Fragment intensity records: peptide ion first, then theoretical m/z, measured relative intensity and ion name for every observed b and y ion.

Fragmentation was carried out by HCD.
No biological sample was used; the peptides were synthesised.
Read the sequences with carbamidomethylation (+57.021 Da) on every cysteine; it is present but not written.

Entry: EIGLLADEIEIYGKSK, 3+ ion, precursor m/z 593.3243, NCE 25
234.1448 | 20 [y2]
243.1339 | 50 [b2]
300.1554 | 20 [b3]
413.2395 | 10 [b4]
419.2613 | 30 [y4]
533.7926 | 20 [y9^2]
582.3246 | 40 [y5]
591.3060 | 110 [y10^2]
626.8246 | 590 [y11^2]
683.3666 | 1000 [y12^2]
695.4086 | 30 [y6]
739.9087 | 50 [y13^2]
768.4194 | 620 [y14^2]
824.4512 | 60 [y7]
824.9614 | 10 [y15^2]
937.5353 | 20 [y8]
1181.6049 | 20 [y10]
1252.6420 | 10 [y11]

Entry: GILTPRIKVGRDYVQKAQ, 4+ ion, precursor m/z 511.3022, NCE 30
147.0764 | 510 [y1]
171.1128 | 20 [b2]
218.1135 | 170 [y2]
319.7029 | 40 [b6^2]
346.2085 | 120 [y3]
431.2421 | 150 [y11^3]
436.2700 | 60 [b12^3]
440.2924 | 700 [b8^2]
468.9368 | 10 [y12^3]
474.2671 | 110 [y4]
523.6472 | 40 [b14^3]
532.7778 | 230 [y9^2]
553.3214 | 20 [y14^3]
566.3334 | 130 [b15^3]
573.3355 | 220 [y5]
582.3120 | 690 [y10^2]
587.0040 | 30 [y15^3]
609.0317 | 100 [b16^3]
624.6987 | 30 [y16^3]
632.7108 | 230 [b17^3]
646.3595 | 1000 [y11^2]
653.9013 | 20 [b12^2]
662.3933 | 30 [y17^3]
702.9016 | 230 [y12^2]
735.4330 | 30 [b13^2]
736.3988 | 40 [y6]
784.9672 | 70 [b14^2]
848.9965 | 110 [b15^2]
1163.6167 | 10 [y10]

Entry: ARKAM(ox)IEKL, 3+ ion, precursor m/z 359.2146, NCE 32
132.1019 | 1000 [y1]
178.6239 | 45 [b3^2]
214.1424 | 227 [b4^2]
228.1455 | 318 [b2]
260.1969 | 432 [y2]
287.6601 | 136 [b5^2]
344.2021 | 273 [b6^2]
356.2405 | 545 [b3]
389.2395 | 273 [y3]
408.7234 | 227 [b7^2]
424.7491 | 45 [y7^2]
427.2776 | 455 [b4]
472.7709 | 91 [b8^2]
502.3235 | 91 [y4]
574.3130 | 614 [b5]
687.3970 | 114 [b6]
816.4396 | 318 [b7]

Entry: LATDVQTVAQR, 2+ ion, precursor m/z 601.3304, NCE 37
175.1190 | 250 [y1]
185.1284 | 480 [b2]
286.1761 | 30 [b3]
303.1775 | 110 [y2]
374.2146 | 270 [y3]
401.2031 | 90 [b4]
473.2831 | 230 [y4]
574.3307 | 660 [y5]
702.3893 | 1000 [y6]
801.4577 | 570 [y7]
916.4847 | 430 [y8]
1017.5323 | 580 [y9]
1088.5695 | 250 [y10]

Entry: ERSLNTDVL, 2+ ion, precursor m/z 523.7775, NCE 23
132.1019 | 240 [y1]
231.1703 | 140 [y2]
286.1510 | 20 [b2]
351.1825 | 20 [b6^2]
408.6960 | 330 [b7^2]
458.2302 | 140 [b8^2]
486.2671 | 30 [b4]
600.3100 | 70 [b5]
701.3577 | 50 [b6]
816.3846 | 1000 [b7]
915.4531 | 480 [b8]

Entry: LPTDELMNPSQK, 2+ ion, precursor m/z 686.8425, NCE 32
147.1128 | 160 [y1]
211.1441 | 220 [b2]
275.1714 | 100 [y2]
312.1918 | 60 [b3]
362.2034 | 100 [y3]
427.2187 | 80 [b4]
459.2562 | 780 [y4]
556.2613 | 300 [b5]
573.2991 | 380 [y5]
581.7740 | 10 [y10^2]
630.3005 | 1000 [y11^2]
669.3454 | 90 [b6]
704.3396 | 460 [y6]
800.3859 | 60 [b7]
817.4236 | 280 [y7]
914.4288 | 80 [b8]
946.4662 | 210 [y8]
1061.4932 | 390 [y9]
1098.5135 | 10 [b10]
1162.5409 | 570 [y10]
1259.5936 | 110 [y11]

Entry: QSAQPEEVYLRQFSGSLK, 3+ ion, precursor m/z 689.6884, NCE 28
147.1128 | 100 [y1]
216.0979 | 60 [b2]
260.1969 | 40 [y2]
287.1350 | 160 [b3]
347.2289 | 20 [y3]
404.2504 | 10 [y4]
415.1936 | 30 [b4]
518.3009 | 20 [y9^2]
599.8326 | 40 [y10^2]
649.3668 | 60 [y11^2]
651.3279 | 10 [b11^2]
713.8881 | 70 [y12^2]
778.4094 | 50 [y13^2]
826.9358 | 1000 [y14^2]
890.9650 | 40 [y15^2]
926.4836 | 130 [y16^2]
960.9761 | 20 [b17^2]
969.9996 | 70 [y17^2]

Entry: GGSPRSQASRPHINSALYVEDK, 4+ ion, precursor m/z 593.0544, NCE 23
535.2731 | 500 [b16^3]
609.8080 | 1000 [b12^2]
653.3141 | 1000 [y5]
766.3981 | 500 [y6]

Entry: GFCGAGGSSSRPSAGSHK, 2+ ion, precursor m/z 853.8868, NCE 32
205.0972 | 170 [b2]
284.1717 | 360 [y2]
365.1278 | 210 [b3]
428.2252 | 130 [y4]
493.1864 | 210 [b5]
499.2623 | 140 [y5]
607.7972 | 240 [y13^2]
643.3158 | 210 [y14^2]
671.8265 | 320 [y15^2]
683.3471 | 330 [y7]
751.8419 | 790 [y16^2]
780.8340 | 490 [b17^2]
1013.5123 | 160 [y10]
1024.4265 | 260 [b11]
1100.5443 | 170 [y11]
1157.5658 | 170 [y12]
1214.5873 | 1000 [y13]
1279.5485 | 160 [b14]
1285.6244 | 270 [y14]
1336.5698 | 260 [b15]
1342.6459 | 590 [y15]
1423.6019 | 550 [b16]

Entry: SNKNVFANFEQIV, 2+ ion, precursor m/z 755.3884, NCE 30
118.0863 | 330 [y1]
202.0822 | 160 [b2]
231.1703 | 900 [y2]
330.1772 | 230 [b3]
438.2221 | 180 [b8^2]
444.2201 | 260 [b4]
511.7563 | 290 [b9^2]
543.2885 | 1000 [b5]
576.2776 | 330 [b10^2]
640.3069 | 640 [b11^2]
690.3569 | 810 [b6]
696.8489 | 220 [b12^2]
761.3940 | 500 [b7]
875.4370 | 530 [b8]
1022.5054 | 300 [b9]
1151.5480 | 710 [b10]
1279.6066 | 950 [b11]